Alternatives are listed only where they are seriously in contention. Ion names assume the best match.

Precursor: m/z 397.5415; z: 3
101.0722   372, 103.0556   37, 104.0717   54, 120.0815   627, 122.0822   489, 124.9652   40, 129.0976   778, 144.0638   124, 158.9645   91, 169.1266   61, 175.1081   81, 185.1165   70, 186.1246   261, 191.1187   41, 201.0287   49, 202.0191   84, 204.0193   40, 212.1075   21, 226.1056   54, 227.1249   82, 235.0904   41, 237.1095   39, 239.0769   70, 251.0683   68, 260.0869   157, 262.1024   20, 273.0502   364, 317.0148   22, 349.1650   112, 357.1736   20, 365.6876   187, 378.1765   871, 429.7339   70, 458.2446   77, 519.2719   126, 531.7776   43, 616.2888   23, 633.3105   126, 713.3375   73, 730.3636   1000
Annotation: y3 (349.17) | y5 (519.27) | y6 (633.31) | y7 (730.36) | y7++ (365.69) | y8++ (429.73) | y9++ (458.24) | y10++ (531.78) | y6-NH3 (616.29) | y7-NH3 (713.34) | y7-NH3++ (357.17) | a2 (101.07) | int GK (186.12) | immonium F (120.08)
Likeliest peptide: GAFGKPNGLCAR, 99%
PTMs: none
Bond coverage: 7 of 11
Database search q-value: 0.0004
Organism: Paramecium tetraurelia
Precursor neutral mass: 1189.603 Da

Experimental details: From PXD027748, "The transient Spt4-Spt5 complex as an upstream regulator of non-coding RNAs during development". Organism of origin: Paramecium tetraurelia. Sample conditions: material: whole-cell extract; time: beginning of sexual cycle (meiosis); medium: WGP medium, then starved; extract: anti-FLAG immunoprecipitate. Cleaved with trypsin. MS used: Q Exactive.